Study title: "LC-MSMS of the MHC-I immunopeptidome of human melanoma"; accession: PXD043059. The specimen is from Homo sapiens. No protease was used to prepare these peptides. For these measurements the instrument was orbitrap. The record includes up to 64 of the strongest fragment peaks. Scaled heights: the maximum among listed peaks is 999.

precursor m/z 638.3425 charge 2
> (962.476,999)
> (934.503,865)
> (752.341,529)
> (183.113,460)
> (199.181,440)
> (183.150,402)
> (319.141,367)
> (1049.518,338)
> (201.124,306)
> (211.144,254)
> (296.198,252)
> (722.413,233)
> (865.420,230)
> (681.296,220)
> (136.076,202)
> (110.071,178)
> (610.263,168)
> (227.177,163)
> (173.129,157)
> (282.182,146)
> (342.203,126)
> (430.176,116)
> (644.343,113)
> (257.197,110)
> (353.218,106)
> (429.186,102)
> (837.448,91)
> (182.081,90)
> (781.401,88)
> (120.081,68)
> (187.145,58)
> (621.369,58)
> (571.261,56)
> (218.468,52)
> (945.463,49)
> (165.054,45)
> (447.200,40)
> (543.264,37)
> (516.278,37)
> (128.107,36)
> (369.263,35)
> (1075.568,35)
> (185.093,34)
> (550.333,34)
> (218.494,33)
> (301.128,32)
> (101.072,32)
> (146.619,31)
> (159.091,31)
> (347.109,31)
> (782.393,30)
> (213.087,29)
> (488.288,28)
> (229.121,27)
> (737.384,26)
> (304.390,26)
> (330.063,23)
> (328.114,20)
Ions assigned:
  962.476 y8
  752.341 y6
  183.113 b2-H2O
  183.150 int LP-CO
  319.141 y2
  201.124 b2
  211.144 int LP
  296.198 b3-H2O
  865.420 y7
  681.296 y5
  136.076 Y immonium
  110.071 H immonium
  610.263 y4
  173.129 a2
  282.182 int PLA
  430.176 y3-NH3
  644.343 int PLAAYQ
  353.218 int PLAA
  429.186 y3-H2O
  182.081 y1
  447.200 y3
  1075.568 y9
  301.128 y2-H2O
  101.072 Q immonium
Peptide call: VTLPLAAYQHY
How sure: very high
Monoisotopic mass: 1274.6659 Da
Precursor mass error: +3.5 ppm
Bonds covered: 9 of 10
Species: Homo sapiens
Measured neutral mass: 1274.670 Da